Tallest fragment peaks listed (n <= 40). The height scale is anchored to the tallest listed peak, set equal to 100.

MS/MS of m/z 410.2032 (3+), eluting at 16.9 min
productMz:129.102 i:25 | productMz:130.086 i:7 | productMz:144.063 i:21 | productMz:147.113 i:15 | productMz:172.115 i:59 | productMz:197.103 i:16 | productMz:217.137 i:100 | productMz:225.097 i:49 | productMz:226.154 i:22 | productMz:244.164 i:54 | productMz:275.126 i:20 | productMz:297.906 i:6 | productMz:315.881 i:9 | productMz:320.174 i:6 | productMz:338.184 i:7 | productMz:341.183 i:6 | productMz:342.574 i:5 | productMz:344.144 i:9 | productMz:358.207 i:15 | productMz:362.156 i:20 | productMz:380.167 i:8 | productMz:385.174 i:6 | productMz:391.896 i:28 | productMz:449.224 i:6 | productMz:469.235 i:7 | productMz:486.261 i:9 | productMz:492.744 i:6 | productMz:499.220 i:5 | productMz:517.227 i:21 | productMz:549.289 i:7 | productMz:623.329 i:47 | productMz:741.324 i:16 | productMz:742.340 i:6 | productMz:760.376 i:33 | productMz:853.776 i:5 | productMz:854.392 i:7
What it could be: {"MISHHHQNPK": "99%"}
PTMs: none
Backbone bonds with an ion: 9 of 9
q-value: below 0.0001
Precursor neutral mass: 1227.588 Da
Order taken from the database: none
Explained peaks:
147.11  y1
244.16  y2
358.21  y3
486.26  y4
623.33  y5
760.38  y6
449.22  y7++
492.74  y8++
549.29  y9++
129.10  y1-H2O
130.09  y1-NH3
226.15  y2-H2O
341.18  y3-NH3
469.24  y4-NH3
217.14  a2
197.10  SH-CO internal
225.10  SH internal
275.13  HH internal
338.18  ISH internal
344.14  SHH-H2O internal
362.16  SHH internal
380.17  HQN internal
517.23  HHQN internal

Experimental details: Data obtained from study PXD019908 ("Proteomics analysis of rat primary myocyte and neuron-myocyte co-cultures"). The sample was prepared from Rattus norvegicus. Enzyme: trypsin. The mass spectrometer was Q Exactive.